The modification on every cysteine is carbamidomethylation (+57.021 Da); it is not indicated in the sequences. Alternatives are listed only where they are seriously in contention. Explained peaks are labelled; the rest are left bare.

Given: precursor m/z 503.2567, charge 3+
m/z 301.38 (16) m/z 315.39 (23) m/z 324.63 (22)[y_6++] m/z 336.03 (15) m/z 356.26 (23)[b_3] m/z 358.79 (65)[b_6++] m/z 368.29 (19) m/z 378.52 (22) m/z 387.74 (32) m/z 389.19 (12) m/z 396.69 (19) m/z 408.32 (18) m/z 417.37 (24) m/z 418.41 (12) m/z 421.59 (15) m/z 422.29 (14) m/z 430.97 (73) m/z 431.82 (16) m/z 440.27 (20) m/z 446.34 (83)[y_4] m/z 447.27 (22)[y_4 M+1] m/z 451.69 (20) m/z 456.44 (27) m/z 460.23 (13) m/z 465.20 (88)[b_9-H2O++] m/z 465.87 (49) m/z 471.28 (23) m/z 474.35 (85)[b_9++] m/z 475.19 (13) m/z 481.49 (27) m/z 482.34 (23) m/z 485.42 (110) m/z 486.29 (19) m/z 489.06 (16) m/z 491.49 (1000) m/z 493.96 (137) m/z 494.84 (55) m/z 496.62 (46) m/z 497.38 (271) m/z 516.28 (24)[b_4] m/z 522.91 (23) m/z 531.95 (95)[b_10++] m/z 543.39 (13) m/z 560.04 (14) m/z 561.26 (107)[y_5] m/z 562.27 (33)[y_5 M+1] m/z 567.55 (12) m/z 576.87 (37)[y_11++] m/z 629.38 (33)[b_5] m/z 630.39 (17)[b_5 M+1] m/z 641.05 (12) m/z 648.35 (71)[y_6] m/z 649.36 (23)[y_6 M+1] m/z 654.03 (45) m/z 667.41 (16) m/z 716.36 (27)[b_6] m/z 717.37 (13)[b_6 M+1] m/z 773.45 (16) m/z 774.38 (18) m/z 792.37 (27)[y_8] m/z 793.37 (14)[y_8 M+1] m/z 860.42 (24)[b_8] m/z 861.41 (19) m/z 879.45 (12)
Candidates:
* KVQCLSGSSDGTIR | 99%
Mods: only the fixed ones | Calculated mass: 1506.7460 Da | Precursor error: +1.5 ppm | Cleavages seen: 7 of 13 | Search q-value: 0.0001 | Neutral mass: 1506.748 Da | Stretches of unproven order: K1-Q3, G7-S8, G11-R14

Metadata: Sample conditions: run type: standard; material: synthetic tryptic peptide pool. Recorded with CID fragmentation (instrument: Orbitrap Fusion ETD). Low-resolution MS/MS; allow 0.5 m/z on fragment masses. Origin: chemical peptide synthesis.